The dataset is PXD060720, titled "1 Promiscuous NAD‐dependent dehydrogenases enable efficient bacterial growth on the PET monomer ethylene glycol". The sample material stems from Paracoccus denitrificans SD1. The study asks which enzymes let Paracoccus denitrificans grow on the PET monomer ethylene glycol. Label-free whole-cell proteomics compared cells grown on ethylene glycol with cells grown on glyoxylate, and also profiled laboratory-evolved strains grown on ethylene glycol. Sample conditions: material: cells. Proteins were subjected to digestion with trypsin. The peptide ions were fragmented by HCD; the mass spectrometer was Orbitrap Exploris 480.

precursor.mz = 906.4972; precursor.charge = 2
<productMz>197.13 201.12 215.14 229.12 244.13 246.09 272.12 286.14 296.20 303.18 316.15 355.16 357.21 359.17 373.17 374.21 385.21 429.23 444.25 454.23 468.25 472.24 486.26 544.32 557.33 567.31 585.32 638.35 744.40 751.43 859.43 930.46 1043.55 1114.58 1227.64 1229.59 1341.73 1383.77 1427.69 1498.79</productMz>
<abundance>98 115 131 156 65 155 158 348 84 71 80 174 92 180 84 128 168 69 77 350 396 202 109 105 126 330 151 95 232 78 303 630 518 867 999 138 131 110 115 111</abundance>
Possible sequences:
1) ITVDGVIALADAEAVAAGR | secure
Formula: C78H134N22O27
Calculated mass: 1810.9789 Da
Precursor error: +0.5 ppm
Matched intensity: 60%
Cleavages seen: 13 of 18
Protein match: Cobalamin biosynthesis protein CobW (Pden_2531, A1B524)
Residues: 125-143
Taxon: Paracoccus denitrificans
Stretches of unproven order: I1-T2, A12-E13, A14-V15, A17-R19
Fragment ions:
mz,ion
197.13,b2-H2O
201.12,int TV
215.14,b2
272.12,int VDG
296.20,b3-H2O
303.18,y3
316.15,int TVD
373.17,int TVDG
374.21,y4
429.23,b4
468.25,b5-H2O
486.26,b5
544.32,y6
557.33,a6
567.31,b6-H2O
585.32,b6
744.40,y8
751.43,b8-H2O
859.43,y9
930.46,y10
1043.55,y11
1114.58,y12
1383.77,y15
1498.79,y16
Probable second peptide in the scan: DLGVSIPEYAAEMFAAK, charge 2, m/z 906.45; its peaks: b2 229.12, b3 286.14, b4 385.21, b5 472.24, y13 1427.69